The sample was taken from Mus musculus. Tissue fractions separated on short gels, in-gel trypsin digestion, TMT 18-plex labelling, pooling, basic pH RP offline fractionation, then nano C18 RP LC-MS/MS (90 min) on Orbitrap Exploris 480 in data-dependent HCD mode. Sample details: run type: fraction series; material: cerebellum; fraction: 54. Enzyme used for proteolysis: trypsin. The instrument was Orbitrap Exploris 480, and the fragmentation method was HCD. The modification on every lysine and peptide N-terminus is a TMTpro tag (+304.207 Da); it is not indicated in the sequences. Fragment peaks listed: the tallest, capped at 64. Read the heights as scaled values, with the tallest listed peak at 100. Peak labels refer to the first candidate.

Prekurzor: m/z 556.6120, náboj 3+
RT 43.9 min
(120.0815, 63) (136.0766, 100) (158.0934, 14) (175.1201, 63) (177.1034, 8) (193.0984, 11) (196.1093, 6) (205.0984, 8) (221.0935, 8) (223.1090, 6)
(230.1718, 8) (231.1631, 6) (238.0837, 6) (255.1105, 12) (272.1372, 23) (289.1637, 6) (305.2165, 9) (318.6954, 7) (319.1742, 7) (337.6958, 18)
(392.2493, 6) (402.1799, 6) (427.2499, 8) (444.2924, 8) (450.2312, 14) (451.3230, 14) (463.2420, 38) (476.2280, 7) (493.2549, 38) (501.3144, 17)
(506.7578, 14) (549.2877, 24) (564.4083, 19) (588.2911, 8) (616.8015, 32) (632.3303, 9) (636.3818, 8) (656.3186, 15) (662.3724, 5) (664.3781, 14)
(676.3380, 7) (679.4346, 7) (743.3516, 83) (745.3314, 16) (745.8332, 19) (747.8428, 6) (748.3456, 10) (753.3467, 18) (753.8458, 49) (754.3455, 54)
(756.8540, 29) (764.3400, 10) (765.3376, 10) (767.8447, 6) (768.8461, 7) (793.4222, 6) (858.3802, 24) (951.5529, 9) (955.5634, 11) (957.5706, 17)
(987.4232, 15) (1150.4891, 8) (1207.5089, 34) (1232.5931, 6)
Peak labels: 120.08: Imm-F, 136.08: Imm-Y, 158.09: y1-NH3, 175.12: y1, 177.10: int GF-CO, 193.10: int GY-CO, 205.10: int GF, 221.09: int GY, 231.16: b1++, 272.14: y2-NH3, 289.16: y2, 305.22: intact tag, 463.24: b5++, 476.23: y4-NH3, 493.25: y4, 501.31: b2-NH3, 506.76: b6++, 588.29: b7++, 616.80: b8++, 656.32: y5, 664.38: b3-NH3, 743.35: y6, 793.42: b4-NH3, 858.38: y7, 987.42: y8, 1150.49: y9, 1207.51: y10, 1232.59: b8
Candidate peptides: {"RGYEDSYGFNR": 0.99}
Precursor error: +7.0 ppm
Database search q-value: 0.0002
Protein match: Pleckstrin homology domain-containing family A member 7 (Plekha7, Q3UIL6)
Precursor neutral mass: 1666.814 Da
Order not shown by the fragments: none